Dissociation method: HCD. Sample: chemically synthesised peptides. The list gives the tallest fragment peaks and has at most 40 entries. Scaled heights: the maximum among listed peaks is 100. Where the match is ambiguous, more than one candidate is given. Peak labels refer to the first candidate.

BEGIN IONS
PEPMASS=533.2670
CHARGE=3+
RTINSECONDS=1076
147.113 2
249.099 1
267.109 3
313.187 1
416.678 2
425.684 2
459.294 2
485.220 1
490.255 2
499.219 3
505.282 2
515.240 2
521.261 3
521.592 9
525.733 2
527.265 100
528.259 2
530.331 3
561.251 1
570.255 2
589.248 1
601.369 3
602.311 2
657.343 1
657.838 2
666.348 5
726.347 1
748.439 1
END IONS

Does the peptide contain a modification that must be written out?
None.

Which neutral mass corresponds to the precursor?
1596.779 Da, i.e. (m/z − 1.00728) × 3.

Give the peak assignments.
y1 at 147.113, y4 at 459.294, y5 at 530.331, y6 at 601.369, y7 at 748.439, y9++ at 505.282, y12++ at 666.348, y13+++ at 490.255, b2 at 267.109, b5 at 589.248, b7++ at 425.684, b8++ at 499.219, b10++ at 570.255, b13++ at 726.347, y12-H2O++ at 657.343, y12-NH3++ at 657.838, b2-H2O at 249.099, b7-H2O++ at 416.678, b9-H2O++ at 525.733, b10-H2O++ at 561.251, precursor-H2O+++ at 527.265, int PSK at 313.187

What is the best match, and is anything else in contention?
EHQGHFNFAAPSKK, confident